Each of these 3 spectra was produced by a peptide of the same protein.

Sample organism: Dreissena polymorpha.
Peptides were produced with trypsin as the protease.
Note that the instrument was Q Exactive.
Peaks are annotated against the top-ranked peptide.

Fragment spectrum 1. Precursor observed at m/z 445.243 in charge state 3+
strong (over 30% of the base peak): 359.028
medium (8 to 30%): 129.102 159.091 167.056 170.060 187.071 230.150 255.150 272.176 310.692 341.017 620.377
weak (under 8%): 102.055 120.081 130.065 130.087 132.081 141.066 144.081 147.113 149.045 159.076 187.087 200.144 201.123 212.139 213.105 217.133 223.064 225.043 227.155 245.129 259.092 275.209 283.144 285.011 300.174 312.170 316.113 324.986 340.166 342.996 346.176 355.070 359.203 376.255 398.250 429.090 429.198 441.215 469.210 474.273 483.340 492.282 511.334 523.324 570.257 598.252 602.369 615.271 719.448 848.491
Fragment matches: 147.11 = y1+, 275.21 = y2+, 376.26 = y3+, 523.32 = y4+, 620.38 = y5+, 310.69 = y5++, 719.45 = y6+, 848.49 = y7+, 300.17 = b2+, 615.27 = b5+, 129.10 = y1-H2O+, 130.09 = y1-NH3+, 602.37 = y5-H2O+, 272.18 = a2+, 316.11 = internal GEE, 346.18 = internal PFT, 429.20 = internal LGEE, 474.27 = internal PFTK, 102.06 = immonium E, 120.08 = immonium F, 159.09 = immonium W
Possible identities:
1) WLGEEVPFTKK (confidence 99%)

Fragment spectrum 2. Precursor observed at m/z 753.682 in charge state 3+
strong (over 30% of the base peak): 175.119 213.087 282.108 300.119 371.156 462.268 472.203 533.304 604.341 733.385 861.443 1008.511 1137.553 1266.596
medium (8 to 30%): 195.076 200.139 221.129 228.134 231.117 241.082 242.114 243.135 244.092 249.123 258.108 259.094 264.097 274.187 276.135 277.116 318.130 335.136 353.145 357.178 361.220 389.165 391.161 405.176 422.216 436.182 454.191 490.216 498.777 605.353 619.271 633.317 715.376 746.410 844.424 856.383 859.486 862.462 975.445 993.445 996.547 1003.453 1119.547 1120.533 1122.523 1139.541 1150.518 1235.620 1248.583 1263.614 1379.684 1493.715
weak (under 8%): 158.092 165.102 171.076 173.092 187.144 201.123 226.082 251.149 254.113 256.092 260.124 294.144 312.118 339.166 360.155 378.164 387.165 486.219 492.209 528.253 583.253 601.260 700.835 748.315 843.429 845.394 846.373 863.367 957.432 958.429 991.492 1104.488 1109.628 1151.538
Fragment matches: 175.12 = y1+, 274.19 = y2+, 361.22 = y3+, 462.27 = y4+, 533.30 = y5+, 604.34 = y6+, 733.39 = y7+, 861.44 = y8+, 1008.51 = y9+, 1137.55 = y10+, 1266.60 = y11+, 1379.68 = y12+, 1493.72 = y13+, 318.13 = b3+, 389.17 = b4+, 490.22 = b5+, 993.45 = b9+, 158.09 = y1-NH3+, 715.38 = y7-H2O+, 843.43 = y8-H2O+, 844.42 = y8-NH3+, 422.22 = y8-H2O++, 991.49 = y9-NH3+, 1119.55 = y10-H2O+, 1120.53 = y10-NH3+, 1248.58 = y11-H2O+, 213.09 = b2-H2O+, 300.12 = b3-H2O+, 371.16 = b4-H2O+, 472.20 = b5-H2O+, 619.27 = b6-H2O+, 748.32 = b7-H2O+, 975.45 = b9-H2O+, 1104.49 = b10-H2O+, 173.09 = internal AT, 200.14 = internal NL-CO, 221.13 = internal TF-CO, 226.08 = internal EN-H2O, 228.13 = internal NL, 241.08 = internal EE-H2O, 242.11 = internal TSA-H2O, 243.14 = internal LE, 244.09 = internal EN, 249.12 = internal TF, 258.11 = internal QE, 259.09 = internal EE, 260.12 = internal TSA, 276.14 = internal FQ, 277.12 = internal FE, 339.17 = internal ENL-H2O, 357.18 = internal ENL, 360.16 = internal TFE-H2O, 378.16 = internal TFE, 387.17 = internal EFQ-H2O, 391.16 = internal FEN, 405.18 = internal EFQ, 486.22 = internal ENLE, 492.21 = internal TFEN
Possible identities:
1) [Acetyl]-STSATFENLEEFQEAATSVR (confidence 99%)
Likely also present: RQQDAQEFFLHLLSELER, 3+, precursor 753.72. Ions: 528.25 = b4+, 633.32 = y5+, 746.41 = y6+, 859.49 = y7+, 996.55 = y8+, 1003.45 = b8+, 1109.63 = y9+, 1263.61 = b10+

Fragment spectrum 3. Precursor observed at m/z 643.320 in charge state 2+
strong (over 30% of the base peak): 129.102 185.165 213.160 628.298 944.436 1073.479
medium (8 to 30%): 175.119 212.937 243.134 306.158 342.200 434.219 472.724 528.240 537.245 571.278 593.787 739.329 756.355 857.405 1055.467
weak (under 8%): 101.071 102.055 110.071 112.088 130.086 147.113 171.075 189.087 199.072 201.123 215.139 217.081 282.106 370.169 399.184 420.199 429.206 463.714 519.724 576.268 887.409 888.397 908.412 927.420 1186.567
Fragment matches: 175.12 = y1+, 306.16 = y2+, 434.22 = y3+, 571.28 = y4+, 628.30 = y5+, 756.36 = y6+, 857.41 = y7+, 429.21 = y7++, 944.44 = y8+, 472.72 = y8++, 1073.48 = y9+, 537.25 = y9++, 1186.57 = y10+, 593.79 = y10++, 213.16 = b2+, 342.20 = b3+, 739.33 = y6-NH3+, 370.17 = y6-NH3++, 420.20 = y7-H2O++, 927.42 = y8-NH3+, 463.71 = y8-H2O++, 1055.47 = y9-H2O+, 528.24 = y9-H2O++, 185.17 = a2+, 171.08 = internal ST-H2O, 189.09 = internal ST, 199.07 = internal ES-H2O, 215.14 = internal LE-CO, 217.08 = internal ES, 243.13 = internal LE, 101.07 = immonium Q, 102.06 = immonium E, 110.07 = immonium H, 112.09 = immonium R-NH3
Possible identities:
1) VLESTQGHQMR (confidence 99%)

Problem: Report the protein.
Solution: Coactosin-like protein (DPMN_149713, A0A9D4J1C8).

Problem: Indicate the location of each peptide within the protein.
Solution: STSATFENLEEFQEAATSVR (2-21), WLGEEVPFTKK (87-97), VLESTQGHQMR (145-155).

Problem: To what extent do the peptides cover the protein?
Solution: 42 of its 323 residues (13%).